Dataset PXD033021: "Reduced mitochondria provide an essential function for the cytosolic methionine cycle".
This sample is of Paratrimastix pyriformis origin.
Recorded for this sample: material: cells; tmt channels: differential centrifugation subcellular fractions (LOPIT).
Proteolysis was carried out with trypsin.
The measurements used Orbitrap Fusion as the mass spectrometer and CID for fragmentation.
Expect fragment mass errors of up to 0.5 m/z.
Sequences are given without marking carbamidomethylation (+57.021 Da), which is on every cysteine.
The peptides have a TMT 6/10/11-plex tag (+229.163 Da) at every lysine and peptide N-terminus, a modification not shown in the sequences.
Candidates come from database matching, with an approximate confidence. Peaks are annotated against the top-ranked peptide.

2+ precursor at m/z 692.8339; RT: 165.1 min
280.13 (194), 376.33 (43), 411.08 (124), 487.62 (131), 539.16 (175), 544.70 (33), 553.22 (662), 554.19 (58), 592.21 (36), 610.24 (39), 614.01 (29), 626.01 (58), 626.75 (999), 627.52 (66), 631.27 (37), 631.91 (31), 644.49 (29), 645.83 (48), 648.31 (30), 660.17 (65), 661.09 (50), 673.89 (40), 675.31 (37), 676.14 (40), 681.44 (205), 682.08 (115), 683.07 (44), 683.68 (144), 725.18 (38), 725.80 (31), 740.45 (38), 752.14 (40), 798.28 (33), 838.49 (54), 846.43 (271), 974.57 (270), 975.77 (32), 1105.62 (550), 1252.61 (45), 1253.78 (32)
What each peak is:
y2 +FN	280.13
y3 +M	411.08
y4 +Q	539.16
y5 +W	725.18
y6 +L	838.49
b4	660.17
b5 +W	846.43
b6 +Q	974.57
b7 +M	1105.62
b8 +F	1252.61
parent-H2O 2+	683.68
b8 isotope	1253.78
Candidate sequences:
1. GMELWQMFN: confident
Modifications: only the fixed ones
Calculated monoisotopic mass: 1383.6518 Da
Error: +1.0 ppm
Share of listed intensity explained: 39%
Backbone bonds with an ion: 6 of 8
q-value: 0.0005
Protein: Serine/threonine-protein phosphatase (PAPYR_7373, A0ABQ8UFR1)
Protein positions: 624-632
Organism: Paratrimastix pyriformis
Observed mass: 1383.653 Da
Peptide ends: one end was not made by the enzyme
Stretches of unproven order: G1-E3